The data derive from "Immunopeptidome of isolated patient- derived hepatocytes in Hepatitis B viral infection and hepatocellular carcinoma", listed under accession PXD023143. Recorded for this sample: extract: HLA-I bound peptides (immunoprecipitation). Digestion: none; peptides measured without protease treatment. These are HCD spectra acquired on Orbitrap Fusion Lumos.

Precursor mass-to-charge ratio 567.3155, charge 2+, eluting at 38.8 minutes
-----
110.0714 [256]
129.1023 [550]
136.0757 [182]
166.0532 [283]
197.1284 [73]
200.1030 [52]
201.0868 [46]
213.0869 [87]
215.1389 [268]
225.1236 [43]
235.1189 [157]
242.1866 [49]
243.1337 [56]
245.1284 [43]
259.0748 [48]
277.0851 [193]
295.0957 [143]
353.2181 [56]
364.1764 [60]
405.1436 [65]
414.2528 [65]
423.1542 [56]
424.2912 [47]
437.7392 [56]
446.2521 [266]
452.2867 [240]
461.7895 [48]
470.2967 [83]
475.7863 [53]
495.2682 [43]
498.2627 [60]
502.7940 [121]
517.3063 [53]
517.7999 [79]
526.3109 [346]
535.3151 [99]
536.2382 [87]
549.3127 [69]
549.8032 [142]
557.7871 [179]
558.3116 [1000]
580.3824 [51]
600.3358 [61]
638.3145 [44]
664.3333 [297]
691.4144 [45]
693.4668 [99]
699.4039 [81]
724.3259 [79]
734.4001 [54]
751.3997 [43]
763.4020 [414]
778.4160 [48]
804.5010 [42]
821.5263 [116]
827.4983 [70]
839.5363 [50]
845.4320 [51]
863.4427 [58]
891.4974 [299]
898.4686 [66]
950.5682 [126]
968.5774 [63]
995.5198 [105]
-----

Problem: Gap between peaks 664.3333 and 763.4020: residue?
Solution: Subtraction gives 99.0687, which matches the residue mass of valine (V) (99.0684).

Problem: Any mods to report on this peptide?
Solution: Yes, the peptide is modified: oxidation on M9.

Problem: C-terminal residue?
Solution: Methionine, i.e. M.

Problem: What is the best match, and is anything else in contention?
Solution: ELKVKLQEM[Oxidation]
Est. probability: 99%

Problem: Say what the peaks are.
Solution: y1 +M[Oxidation] (166.0532); y2 +E (295.0957); y3 +Q (423.1542); y4 +L (536.2382); y5 +K (664.3333); y6 +V (763.4020); y7 +K (891.4974); y7(2+) (446.2521); y8(2+) +L (502.7940); b2 +EL (243.1337); b4 +KV (470.2967); b7 +KLQ (839.5363); b8 +E (968.5774); y2-18 (277.0851); y3-18 (405.1436); y5-64 (600.3358); y6-64 (699.4039); y7-64 (827.4983); y7-64(2+) (414.2528); y7-17(2+) (437.7392); b2-18 (225.1236); b3-18 (353.2181); b4-18 (452.2867); b5-18 (580.3824); b6-18 (693.4668); b7-18 (821.5263); b8-18 (950.5682); b8-18(2+) (475.7863); a2 (215.1389); prec-64(2+) (535.3151); prec-18(2+) (558.3116); int(LK) (242.1866)

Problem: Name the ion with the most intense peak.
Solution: m/z: 558.3116 | Ion: prec-18(2+) | Description: the whole peptide after loss of water

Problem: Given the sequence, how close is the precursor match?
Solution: The error is +0.2 ppm, given a calculated m/z of 567.3154.

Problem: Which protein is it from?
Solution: Myosin-9 (MYH9, P35579), residues 1789 to 1797.

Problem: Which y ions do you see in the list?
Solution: y1, y2, y3, y4, y5, y6, y7 and y8.